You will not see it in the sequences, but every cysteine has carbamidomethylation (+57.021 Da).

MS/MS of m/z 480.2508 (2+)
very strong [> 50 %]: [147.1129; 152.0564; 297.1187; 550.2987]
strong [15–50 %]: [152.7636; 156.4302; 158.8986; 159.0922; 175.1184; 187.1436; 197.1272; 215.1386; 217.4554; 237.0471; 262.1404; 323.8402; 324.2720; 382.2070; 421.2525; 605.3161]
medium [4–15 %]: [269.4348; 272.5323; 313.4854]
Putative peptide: [Gln->pyro-Glu]-QANIEFVR (0.95)
Calculated monoisotopic mass: 958.4872 Da | Mass error: -0.2 ppm | Share of listed intensity explained: 35% | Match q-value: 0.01 | Protein match: Phosphatidylinositol-3-phosphatase SAC1 (sacm-1l, Q93641) | Position in protein: 344-351 | Precursor neutral mass: 958.487 Da | Stretches of unproven order: Q1-N3, F6-V7
Fragment annotation: y1 175.12; b3 297.12; y3 421.25; y4 550.30

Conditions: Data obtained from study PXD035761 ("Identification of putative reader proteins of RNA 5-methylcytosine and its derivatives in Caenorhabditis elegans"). The material is from Caenorhabditis elegans. Recorded for this sample: material: whole worm lysate, RNA bait pulldown; time: gravid adult; medium: NGM plates with E. coli HB101. Enzyme: trypsin. Acquisition was done on Q Exactive. Charge deconvolution was applied to those fragments whose charge was readable.